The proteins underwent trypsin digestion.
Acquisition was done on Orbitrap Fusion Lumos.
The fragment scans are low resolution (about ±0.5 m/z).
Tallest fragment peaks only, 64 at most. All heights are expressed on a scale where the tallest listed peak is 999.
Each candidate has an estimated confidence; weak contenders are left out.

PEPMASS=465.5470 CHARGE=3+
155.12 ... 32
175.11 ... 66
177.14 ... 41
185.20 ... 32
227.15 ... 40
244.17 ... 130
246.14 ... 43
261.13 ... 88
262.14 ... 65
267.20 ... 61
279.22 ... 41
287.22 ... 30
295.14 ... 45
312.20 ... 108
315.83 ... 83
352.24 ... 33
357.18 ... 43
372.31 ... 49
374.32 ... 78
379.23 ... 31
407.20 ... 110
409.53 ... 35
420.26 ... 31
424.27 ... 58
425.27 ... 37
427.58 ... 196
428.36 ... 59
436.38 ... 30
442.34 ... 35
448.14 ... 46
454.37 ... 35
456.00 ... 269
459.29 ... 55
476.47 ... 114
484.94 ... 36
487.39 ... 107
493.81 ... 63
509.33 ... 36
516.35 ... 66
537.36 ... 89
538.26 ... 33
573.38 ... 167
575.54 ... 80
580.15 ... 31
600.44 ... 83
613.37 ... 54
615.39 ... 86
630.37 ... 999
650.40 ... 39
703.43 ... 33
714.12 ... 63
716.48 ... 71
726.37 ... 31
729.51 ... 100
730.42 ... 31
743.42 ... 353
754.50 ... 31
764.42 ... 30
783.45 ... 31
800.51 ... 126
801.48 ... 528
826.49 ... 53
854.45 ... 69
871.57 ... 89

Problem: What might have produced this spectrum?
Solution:
- GGMYDQIGGGFHR, probability 99%

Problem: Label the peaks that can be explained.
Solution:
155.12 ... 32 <?>
175.11 ... 66 <y1>
177.14 ... 41 <?>
185.20 ... 32 <?>
227.15 ... 40 <?>
244.17 ... 130 <?>
246.14 ... 43 <b3>
261.13 ... 88 <?>
262.14 ... 65 <?>
267.20 ... 61 <?>
279.22 ... 41 <?>
287.22 ... 30 <?>
295.14 ... 45 <?>
312.20 ... 108 <y2>
315.83 ... 83 <y6²⁺>
352.24 ... 33 <?>
357.18 ... 43 <?>
372.31 ... 49 <y7²⁺>
374.32 ... 78 <?>
379.23 ... 31 <?>
407.20 ... 110 <?>
409.53 ... 35 <?>
420.26 ... 31 <?>
424.27 ... 58 <?>
425.27 ... 37 <?>
427.58 ... 196 <?>
428.36 ... 59 <?>
436.38 ... 30 <y8²⁺>
442.34 ... 35 <?>
448.14 ... 46 <?>
454.37 ... 35 <?>
456.00 ... 269 <?>
459.29 ... 55 <y3>
476.47 ... 114 <?>
484.94 ... 36 <?>
487.39 ... 107 <?>
493.81 ... 63 <y9²⁺>
509.33 ... 36 <?>
516.35 ... 66 <y4>
537.36 ... 89 <?>
538.26 ... 33 <?>
573.38 ... 167 <y5>
575.54 ... 80 <y10²⁺>
580.15 ... 31 <?>
600.44 ... 83 <?>
613.37 ... 54 <?>
615.39 ... 86 <?>
630.37 ... 999 <y6>
650.40 ... 39 <?>
703.43 ... 33 <?>
714.12 ... 63 <?>
716.48 ... 71 <?>
726.37 ... 31 <?>
729.51 ... 100 <?>
730.42 ... 31 <?>
743.42 ... 353 <y7>
754.50 ... 31 <?>
764.42 ... 30 <?>
783.45 ... 31 <?>
800.51 ... 126 <?>
801.48 ... 528 <?>
826.49 ... 53 <?>
854.45 ... 69 <?>
871.57 ... 89 <y8>

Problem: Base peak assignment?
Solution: m/z 630.37 is due to y6, that is, the last 6 residues (GGGFHR), charge 1+.

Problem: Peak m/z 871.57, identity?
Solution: The ion y8 gives the peak at m/z 871.57; it corresponds to the last 8 residues (QIGGGFHR), charge 1+.

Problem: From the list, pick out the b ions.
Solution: b3.

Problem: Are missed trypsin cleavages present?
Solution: It has none.